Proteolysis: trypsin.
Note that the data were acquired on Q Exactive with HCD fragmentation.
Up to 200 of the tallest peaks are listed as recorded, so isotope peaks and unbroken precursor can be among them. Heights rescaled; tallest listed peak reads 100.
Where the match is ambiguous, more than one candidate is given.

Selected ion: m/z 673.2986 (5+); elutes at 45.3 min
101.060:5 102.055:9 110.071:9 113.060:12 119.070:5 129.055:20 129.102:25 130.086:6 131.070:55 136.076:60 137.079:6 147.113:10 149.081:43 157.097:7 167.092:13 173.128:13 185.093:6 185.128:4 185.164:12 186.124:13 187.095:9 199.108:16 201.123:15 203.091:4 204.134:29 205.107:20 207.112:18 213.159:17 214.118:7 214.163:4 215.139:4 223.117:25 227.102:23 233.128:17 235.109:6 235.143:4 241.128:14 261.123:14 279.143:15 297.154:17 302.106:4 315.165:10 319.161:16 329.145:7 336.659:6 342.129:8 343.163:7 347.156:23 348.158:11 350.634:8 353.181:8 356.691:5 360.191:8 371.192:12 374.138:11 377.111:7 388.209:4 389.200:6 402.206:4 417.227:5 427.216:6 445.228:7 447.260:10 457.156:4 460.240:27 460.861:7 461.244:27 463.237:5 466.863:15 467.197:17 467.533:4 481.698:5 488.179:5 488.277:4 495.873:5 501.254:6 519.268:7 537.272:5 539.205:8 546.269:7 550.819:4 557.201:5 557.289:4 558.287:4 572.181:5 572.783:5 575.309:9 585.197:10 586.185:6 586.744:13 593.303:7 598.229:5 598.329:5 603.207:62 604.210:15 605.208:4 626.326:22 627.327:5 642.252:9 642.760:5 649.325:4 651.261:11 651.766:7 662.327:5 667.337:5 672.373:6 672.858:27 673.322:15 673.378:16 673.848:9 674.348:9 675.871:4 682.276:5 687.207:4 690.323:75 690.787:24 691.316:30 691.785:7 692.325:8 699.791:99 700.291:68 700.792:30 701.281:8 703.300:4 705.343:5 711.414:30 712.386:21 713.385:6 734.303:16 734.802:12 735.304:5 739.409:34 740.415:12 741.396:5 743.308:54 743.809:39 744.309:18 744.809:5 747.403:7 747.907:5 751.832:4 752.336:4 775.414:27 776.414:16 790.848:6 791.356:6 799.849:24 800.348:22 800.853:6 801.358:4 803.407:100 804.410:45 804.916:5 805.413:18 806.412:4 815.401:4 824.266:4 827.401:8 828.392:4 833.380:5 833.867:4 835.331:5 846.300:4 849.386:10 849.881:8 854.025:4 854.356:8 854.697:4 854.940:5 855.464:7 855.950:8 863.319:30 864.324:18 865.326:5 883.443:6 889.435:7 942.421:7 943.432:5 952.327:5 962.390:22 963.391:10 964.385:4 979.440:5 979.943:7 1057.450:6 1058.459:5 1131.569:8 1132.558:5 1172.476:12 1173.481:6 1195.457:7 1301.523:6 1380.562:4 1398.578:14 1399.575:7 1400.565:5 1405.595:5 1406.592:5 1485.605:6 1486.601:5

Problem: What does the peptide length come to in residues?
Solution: A total of 29 residues.

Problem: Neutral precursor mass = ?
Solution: M = (m/z − 1.00728) × 5 = 3361.457 Da.

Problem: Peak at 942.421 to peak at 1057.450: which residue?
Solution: Gap: 115.029 | Match: aspartate (D) | Residue mass: 115.027

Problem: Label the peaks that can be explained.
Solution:
102.055 → E immonium
110.071 → H immonium
129.102 → y1-H2O
130.086 → y1-NH3
136.076 → Y immonium
137.079 → Y immonium isotope
147.113 → y1
157.097 → internal SP-CO
173.128 → internal LS-CO
185.093 → internal SP
185.164 → internal VL-CO
186.124 → y2-H2O
199.108 → internal PE-CO
201.123 → internal LS
204.134 → y2
213.159 → internal VL
214.163 → internal VL isotope
227.102 → internal PE
233.128 → internal PY-CO
261.123 → internal PY
319.161 → y3
336.659 → b6-H2O++
342.129 → internal PED
356.691 → y6++
360.191 → internal PYV
374.138 → internal PEM(+15.99)
377.111 → internal M(+15.99)ND
402.206 → b7++
417.227 → b3
427.216 → internal LSPE
447.260 → y4
457.156 → internal PEDD
466.863 → y12+++
467.197 → y12+++ isotope
467.533 → y12+++ 2nd isotope
488.179 → internal PEM(+15.99)N
495.873 → y13+++
546.269 → b4
558.287 → y5-NH3
572.181 → internal PEDDD
575.309 → y5
586.744 → y10++
603.207 → internal PEM(+15.99)ND
604.210 → internal PEM(+15.99)ND isotope
605.208 → internal PEM(+15.99)ND 2nd isotope
626.326 → b6-CH4SO
627.327 → b6-CH4SO isotope
651.261 → y11++
651.766 → y11++ isotope
662.327 → a6
687.207 → internal PEDDDD
690.323 → b6
690.787 → y12-H2O++
699.791 → y12++
700.291 → y12++ isotope
700.792 → y12++ 2nd isotope
734.303 → y13-H2O++
734.802 → y13-H2O++ isotope
735.304 → y13-H2O++ 2nd isotope
739.409 → b7-CH4SO
740.415 → b7-CH4SO isotope
743.308 → y13++
743.809 → y13++ isotope
744.309 → y13++ 2nd isotope
744.809 → y13++ 3rd isotope
751.832 → b13++
752.336 → b13++ isotope
775.414 → a7
776.414 → a7 isotope
790.848 → y14-H2O++
791.356 → y14-H2O++ isotope
799.849 → y14++
800.348 → y14++ isotope
800.853 → y14++ 2nd isotope
801.358 → y14++ 3rd isotope
803.407 → b7
804.410 → b7 isotope
805.413 → b7 2nd isotope
806.412 → b7 3rd isotope
827.401 → y7
849.386 → y15++
849.881 → y15++ isotope
854.025 → y22+++
854.356 → y22+++ isotope
854.697 → y22+++ 2nd isotope
942.421 → y8
943.432 → y8 isotope
979.440 → y17++
979.943 → y17++ isotope
1057.450 → y9
1058.459 → y9 isotope
1172.476 → y10
1173.481 → y10 isotope
1301.523 → y11
1380.562 → y12-H2O
1398.578 → y12
1399.575 → y12 isotope
1405.595 → b12
1406.592 → b12 isotope
1485.605 → y13
1486.601 → y13 isotope

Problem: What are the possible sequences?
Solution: RM(+15.99)LESGLPEM(+15.99)NDPYVLSPEDDDDHQKDGK - almost certain

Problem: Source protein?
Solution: Zinc finger protein 384 (ZNF384, Q8TF68), residues 198 to 226.

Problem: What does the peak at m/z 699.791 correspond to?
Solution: The peak at m/z 699.791 is y12++: the last 12 residues (PEDDDDHQKDGK), charge 2+.

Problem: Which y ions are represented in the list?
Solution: y1, y2, y3, y4, y5, y6, y7, y8, y9, y10, y11, y12, y13, y14, y15, y17 and y22.